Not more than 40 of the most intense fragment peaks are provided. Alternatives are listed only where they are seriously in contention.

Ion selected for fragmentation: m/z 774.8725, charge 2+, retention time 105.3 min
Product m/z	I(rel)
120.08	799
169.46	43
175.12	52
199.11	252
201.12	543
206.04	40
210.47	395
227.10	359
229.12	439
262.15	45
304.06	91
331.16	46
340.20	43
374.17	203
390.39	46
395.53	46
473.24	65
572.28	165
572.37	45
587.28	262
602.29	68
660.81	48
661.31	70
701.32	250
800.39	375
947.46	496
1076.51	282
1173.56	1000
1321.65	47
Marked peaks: F immonium at 120.08 | y1 at 175.12 | int. PE-CO at 199.11 | a2 at 201.12 | int. PE at 227.10 | b2 at 229.12 | y2 at 262.15 | int. FPE at 374.17 | b4 at 473.24 | y4 at 572.28 | y9++ at 587.28 | b5 at 602.29 | y10++ at 660.81 | y10++ iso1 at 661.31 | y5 at 701.32 | y6 at 800.39 | y7 at 947.46 | y8 at 1076.51 | y9 at 1173.56
Interpretation: DLFPEFVEFYSR (prob. 0.99)
PTMs: none; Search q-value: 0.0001; Taxon: Toxoplasma gondii

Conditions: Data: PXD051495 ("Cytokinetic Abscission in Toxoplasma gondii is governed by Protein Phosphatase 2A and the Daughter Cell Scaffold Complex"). This sample is of Toxoplasma gondii origin. The protease here was trypsin. For these measurements the instrument was Q Exactive HF.